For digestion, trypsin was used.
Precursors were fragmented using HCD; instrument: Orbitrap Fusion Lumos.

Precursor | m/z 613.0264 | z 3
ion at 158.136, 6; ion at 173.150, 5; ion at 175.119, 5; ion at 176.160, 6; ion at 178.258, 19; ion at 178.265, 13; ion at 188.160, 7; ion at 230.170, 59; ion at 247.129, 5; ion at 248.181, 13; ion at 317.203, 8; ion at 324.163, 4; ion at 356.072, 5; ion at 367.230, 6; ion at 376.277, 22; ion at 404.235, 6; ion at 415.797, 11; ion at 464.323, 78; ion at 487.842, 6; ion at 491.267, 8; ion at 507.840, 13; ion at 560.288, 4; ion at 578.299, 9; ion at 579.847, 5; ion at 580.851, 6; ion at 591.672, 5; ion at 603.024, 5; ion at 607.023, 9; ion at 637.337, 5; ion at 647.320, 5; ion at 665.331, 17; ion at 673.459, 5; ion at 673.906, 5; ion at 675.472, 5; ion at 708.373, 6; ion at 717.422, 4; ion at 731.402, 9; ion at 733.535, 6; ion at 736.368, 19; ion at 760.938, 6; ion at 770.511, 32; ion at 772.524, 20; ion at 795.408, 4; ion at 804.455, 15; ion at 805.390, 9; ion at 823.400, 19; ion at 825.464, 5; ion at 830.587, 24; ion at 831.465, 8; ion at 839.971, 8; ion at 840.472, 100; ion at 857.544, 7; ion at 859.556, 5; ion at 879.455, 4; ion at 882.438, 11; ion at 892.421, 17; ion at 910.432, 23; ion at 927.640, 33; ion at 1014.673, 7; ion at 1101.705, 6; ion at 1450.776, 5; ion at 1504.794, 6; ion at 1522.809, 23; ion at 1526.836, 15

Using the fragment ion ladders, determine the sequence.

Precursor: m/z 613.0264; charge: 3+; neutral mass: 1836.057 Da.

From a start of water plus a proton (19.018), the y ions read from the C-terminal end:
y1 376.277: +357.259 = K(+229.16)
y2 733.535: +357.258 = K(+229.16)
y3 830.587: +97.052 = P
y4 927.640: +97.053 = P
y5 1014.673: +87.033 = S
y6 1101.705: +87.032 = S
MH+ exceeds the last y ion by 735.36, corresponding to residues left unassigned

b ions: N-terminus first, starting mass one proton (1.007):
b1 317.203: +316.196 = S with the terminal +229.16
b2 404.235: +87.032 = S
b3 491.267: +87.032 = S
b4 578.299: +87.032 = S
b5 665.331: +87.032 = S
b6 736.368: +71.037 = A
b7 823.400: +87.032 = S
b8 910.432: +87.032 = S

Match: (tmt)-SSSSSASSPPK(tmt)K(tmt), calculated mass 1836.056 Da.

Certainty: confident
Peak labels: cleaved tag at 230.170, b1 at 317.203, y1 at 376.277, b2 at 404.235, y3 2+ at 415.797, y4 2+ at 464.323, b3 at 491.267, y5 2+ at 507.840, b4-H2O at 560.288, b4 at 578.299, precursor-H2O 3+ at 607.023, a5 at 637.337, b5-H2O at 647.320, b5 at 665.331, y9 2+ at 673.906, a6 at 708.373, y10 2+ at 717.422, b11 2+ at 731.402, y2 at 733.535, b6 at 736.368, y11 2+ at 760.938, a7 at 795.408, b7-H2O at 805.390, b7 at 823.400, y3 at 830.587, a8 at 882.438, b8-H2O at 892.421, b8 at 910.432, y4 at 927.640, y5 at 1014.673, y6 at 1101.705